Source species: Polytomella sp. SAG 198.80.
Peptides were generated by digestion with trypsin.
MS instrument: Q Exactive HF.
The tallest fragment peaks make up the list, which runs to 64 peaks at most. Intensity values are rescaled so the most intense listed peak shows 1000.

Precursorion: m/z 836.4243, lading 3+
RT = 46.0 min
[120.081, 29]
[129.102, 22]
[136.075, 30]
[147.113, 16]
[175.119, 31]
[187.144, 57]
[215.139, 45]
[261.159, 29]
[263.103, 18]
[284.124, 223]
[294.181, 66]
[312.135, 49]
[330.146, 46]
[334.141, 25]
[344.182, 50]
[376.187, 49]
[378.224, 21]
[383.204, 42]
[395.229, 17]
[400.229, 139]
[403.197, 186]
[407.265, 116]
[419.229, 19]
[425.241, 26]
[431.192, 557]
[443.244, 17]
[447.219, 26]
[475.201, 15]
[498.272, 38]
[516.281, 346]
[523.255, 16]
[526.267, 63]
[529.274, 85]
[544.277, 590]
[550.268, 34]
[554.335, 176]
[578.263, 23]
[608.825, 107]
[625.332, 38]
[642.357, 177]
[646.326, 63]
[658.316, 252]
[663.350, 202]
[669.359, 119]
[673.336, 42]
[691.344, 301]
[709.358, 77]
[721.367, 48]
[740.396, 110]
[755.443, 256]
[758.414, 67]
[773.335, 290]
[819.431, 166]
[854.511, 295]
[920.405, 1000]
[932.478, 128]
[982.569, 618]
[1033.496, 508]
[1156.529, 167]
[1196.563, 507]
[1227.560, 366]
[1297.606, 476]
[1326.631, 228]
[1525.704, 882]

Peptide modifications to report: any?
Nope.

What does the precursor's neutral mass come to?
By the relation M = (m/z − 1.00728) × 3, M is 2506.251 Da.

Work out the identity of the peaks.
y1 at 175.119 | y3 at 400.229 | y4 at 529.274 | y5 at 658.316 | y6 at 773.335 | y7 at 920.405 | y8 at 1033.496 | y9 at 1196.563 | y10 at 1297.606 | y12 at 1525.704 | b7 at 642.357 | b8 at 755.443 | b8^2+ at 378.224 | b9 at 854.511 | b10 at 982.569 | y3-NH3 at 383.204 | b6-NH3 at 526.267 | b7-NH3 at 625.332 | int IF at 261.159 | int FD at 263.103 | int PMT at 330.146 | int IFD at 376.187 | imm(F) at 120.081 | imm(Y) at 136.075

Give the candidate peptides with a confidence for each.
{"KVGGSNVLVQPMTYIFDEEPQR": "99%"}

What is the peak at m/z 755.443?
m/z 755.443 is due to b8, that is, the first 8 residues (KVGGSNVL), charge 1+.